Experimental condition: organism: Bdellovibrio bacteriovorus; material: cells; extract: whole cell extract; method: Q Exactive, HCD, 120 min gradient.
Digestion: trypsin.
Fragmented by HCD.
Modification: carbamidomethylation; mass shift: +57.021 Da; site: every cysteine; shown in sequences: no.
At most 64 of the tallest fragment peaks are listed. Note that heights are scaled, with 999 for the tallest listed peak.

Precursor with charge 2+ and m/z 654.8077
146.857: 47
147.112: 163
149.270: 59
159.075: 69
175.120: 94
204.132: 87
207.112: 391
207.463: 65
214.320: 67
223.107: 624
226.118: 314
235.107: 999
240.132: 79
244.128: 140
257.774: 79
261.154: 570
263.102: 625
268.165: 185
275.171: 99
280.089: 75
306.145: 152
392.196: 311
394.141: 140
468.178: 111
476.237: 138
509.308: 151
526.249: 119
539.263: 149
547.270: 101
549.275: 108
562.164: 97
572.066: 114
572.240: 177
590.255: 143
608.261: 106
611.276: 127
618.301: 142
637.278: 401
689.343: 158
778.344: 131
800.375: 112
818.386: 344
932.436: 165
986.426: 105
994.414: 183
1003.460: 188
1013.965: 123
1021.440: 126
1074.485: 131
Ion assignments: 147.112 -> y1, 207.112 -> a2, 235.107 -> b2, 306.145 -> b3, 476.237 -> y4, 547.270 -> y5, 618.301 -> y6, 689.343 -> y7, 800.375 -> y8-H2O, 818.386 -> y8, 932.436 -> y9, 986.426 -> y10-NH3, 1003.460 -> y10, 1074.485 -> y11
First choice: YAAANEAAAEAEK - 99%
Mods: none
Molecular formula: C55H85N15O22
Calculated monoisotopic mass: 1307.5994 Da
Explained intensity: 35%
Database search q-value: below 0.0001